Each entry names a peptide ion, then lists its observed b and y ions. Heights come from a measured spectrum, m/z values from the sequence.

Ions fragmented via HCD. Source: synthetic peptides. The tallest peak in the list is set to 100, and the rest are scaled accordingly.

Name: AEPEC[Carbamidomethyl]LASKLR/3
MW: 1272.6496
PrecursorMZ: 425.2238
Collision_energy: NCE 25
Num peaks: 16
175.1190 2 y1
201.0870 18 b2
208.6526 1 y3(2+)
252.1686 1 y4(2+)
287.6872 1 y5(2+)
288.2030 1 y2
344.2292 1 y6(2+)
416.2980 1 y3
424.2446 8 y7(2+)
488.7658 9 y8(2+)
503.3300 5 y4
537.2922 100 y9(2+)
574.3671 7 y5
687.4512 4 y6
847.4818 10 y7
976.5244 3 y8

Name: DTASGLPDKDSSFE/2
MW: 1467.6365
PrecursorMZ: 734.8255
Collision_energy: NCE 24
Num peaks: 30
148.0604 11 y1
217.0819 6 b2
288.1190 4 b3
295.1288 24 y2
375.1510 7 b4
382.1609 2 y3
432.1725 10 b5
443.2193 2 b9(2+)
462.7009 3 y8(2+)
469.1929 1 y4
500.7327 1 b10(2+)
519.2429 1 y9(2+)
544.2487 2 b11(2+)
545.2566 35 b6
584.2198 1 y5
587.7648 2 b12(2+)
591.2697 1 y11(2+)
626.7882 2 y12(2+)
642.3093 1 b7
712.3148 2 y6
827.3417 2 y7
924.3945 100 y8
1000.4582 2 b10
1037.4786 5 y9
1087.4902 4 b11
1094.5000 10 y10
1174.5222 13 b12
1181.5321 7 y11
1252.5692 1 y12
1321.5907 2 b13

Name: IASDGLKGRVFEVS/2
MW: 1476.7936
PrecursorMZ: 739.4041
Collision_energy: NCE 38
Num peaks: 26
106.0499 12 y1
185.1284 78 b2
205.1183 22 y2
272.1605 8 b3
387.1874 7 b4
444.2089 12 b5
449.7589 13 b9(2+)
461.2613 8 y8(2+)
546.3140 10 y10(2+)
572.8273 7 b11(2+)
603.8275 8 y11(2+)
637.3486 19 b12(2+)
647.3435 21 y12(2+)
682.8621 32 y13(2+)
686.8828 4 b13(2+)
736.3988 7 y6
793.4203 100 y7
898.5105 7 b9
921.5153 89 y8
1034.5994 19 y9
1091.6207 68 y10
1144.6473 4 b11
1206.6477 24 y11
1273.6899 13 b12
1293.6797 53 y12
1364.7168 20 y13

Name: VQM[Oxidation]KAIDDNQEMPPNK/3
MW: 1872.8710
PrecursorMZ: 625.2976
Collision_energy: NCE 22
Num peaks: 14
147.1128 5 y1
228.1343 19 b2
422.2051 15 y7(2+)
455.2613 100 y4
516.2449 8 b9(2+)
580.2742 36 b10(2+)
586.3018 31 y5
644.7955 51 b11(2+)
710.3158 41 b12(2+)
715.3444 36 y6
802.4128 5 b7
823.8793 39 y14(2+)
843.4029 6 y7
1031.4827 5 b9

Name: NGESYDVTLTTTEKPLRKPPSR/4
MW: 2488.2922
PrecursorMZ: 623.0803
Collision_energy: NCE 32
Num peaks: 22
172.0717 23 b2
175.1190 9 y1
301.1143 24 b3
436.9297 3 y11(3+)
456.2565 5 y4
475.7983 9 y8(2+)
504.2949 10 y13(3+)
539.8458 14 y9(2+)
541.9896 11 y14(3+)
575.6721 22 y15(3+)
604.3671 7 y10(2+)
608.6949 8 y16(3+)
647.0372 20 y17(3+)
654.8909 21 y11(2+)
701.3917 8 y18(3+)
705.4148 45 y12(2+)
730.4023 14 y19(3+)
755.9387 100 y13(2+)
812.4807 55 y14(2+)
863.0045 79 y15(2+)
912.5387 15 y16(2+)
970.0522 29 y17(2+)

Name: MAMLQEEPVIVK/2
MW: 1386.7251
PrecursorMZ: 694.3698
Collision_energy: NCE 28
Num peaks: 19
147.1128 21 y1
203.0849 80 b2
246.1812 26 y2
334.1254 100 b3
359.2653 16 y3
447.2094 25 b4
527.8108 16 y9(2+)
555.3865 32 y5
575.2680 13 b5
593.3311 19 y10(2+)
628.8496 4 y11(2+)
684.4291 32 y6
704.3106 5 b6
813.4716 84 y7
833.3532 7 b7
941.5302 94 y8
1054.6143 48 y9
1185.6548 19 y10
1256.6919 5 y11